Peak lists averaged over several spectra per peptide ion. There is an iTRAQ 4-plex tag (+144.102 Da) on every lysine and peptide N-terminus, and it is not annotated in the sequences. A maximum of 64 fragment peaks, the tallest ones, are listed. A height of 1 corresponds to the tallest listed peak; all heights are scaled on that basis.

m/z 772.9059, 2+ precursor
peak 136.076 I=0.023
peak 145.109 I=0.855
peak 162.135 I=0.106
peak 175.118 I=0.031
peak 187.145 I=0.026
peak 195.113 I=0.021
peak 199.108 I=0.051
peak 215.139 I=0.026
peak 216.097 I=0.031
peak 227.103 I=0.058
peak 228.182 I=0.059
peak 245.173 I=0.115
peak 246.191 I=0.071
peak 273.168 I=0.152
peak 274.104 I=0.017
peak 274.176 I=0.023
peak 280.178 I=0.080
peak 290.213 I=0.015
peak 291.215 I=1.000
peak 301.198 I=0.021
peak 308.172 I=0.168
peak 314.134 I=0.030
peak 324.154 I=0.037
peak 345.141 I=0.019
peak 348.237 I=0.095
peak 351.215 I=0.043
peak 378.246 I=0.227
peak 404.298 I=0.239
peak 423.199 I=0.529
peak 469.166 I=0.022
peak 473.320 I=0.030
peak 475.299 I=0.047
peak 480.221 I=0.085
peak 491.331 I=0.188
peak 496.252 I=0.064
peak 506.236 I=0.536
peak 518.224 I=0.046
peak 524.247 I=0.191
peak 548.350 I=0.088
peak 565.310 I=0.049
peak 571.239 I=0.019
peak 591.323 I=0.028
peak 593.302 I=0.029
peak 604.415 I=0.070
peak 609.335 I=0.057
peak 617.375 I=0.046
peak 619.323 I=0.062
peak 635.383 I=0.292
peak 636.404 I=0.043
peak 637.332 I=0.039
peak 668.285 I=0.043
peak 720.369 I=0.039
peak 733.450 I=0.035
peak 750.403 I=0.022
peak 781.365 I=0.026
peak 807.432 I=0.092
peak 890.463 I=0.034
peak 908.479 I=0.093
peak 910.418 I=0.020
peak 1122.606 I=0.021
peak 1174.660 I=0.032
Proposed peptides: {"YDTITGDSGSIK": "99%"}
Modified residues: only the fixed ones | Molecular formula: C61[13C]6H109N15[15N]2O24 | Calculated monoisotopic mass: 1543.7973 Da | Matched intensity: 73% | Protein match: Probable inactive linolenate hydroperoxide lyase (CYP74B2, B3LF83) | Species: Arabidopsis thaliana | Residues the ladder does not order: G6-D7
Interpreted peaks: 136.076: imm. Y, 145.109: tag ion, 187.145: int(TI-CO), 215.139: int(TI), 274.104: int(TGD), 280.178: a1, 291.215: y1, 308.172: b1, 404.298: y2, 423.199: b2, 473.320: y3-H2O, 491.331: y3, 496.252: a3, 506.236: b3-H2O, 524.247: b3, 548.350: y4, 609.335: a4, 617.375: y5-H2O, 619.323: y11++, 635.383: y5, 637.332: b4, 720.369: b5-H2O, 807.432: y7, 890.463: y8-H2O, 908.479: y8, 910.418: b7, 1122.606: y10

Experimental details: Sample organism: Arabidopsis thaliana. Ion dissociation was performed by HCD.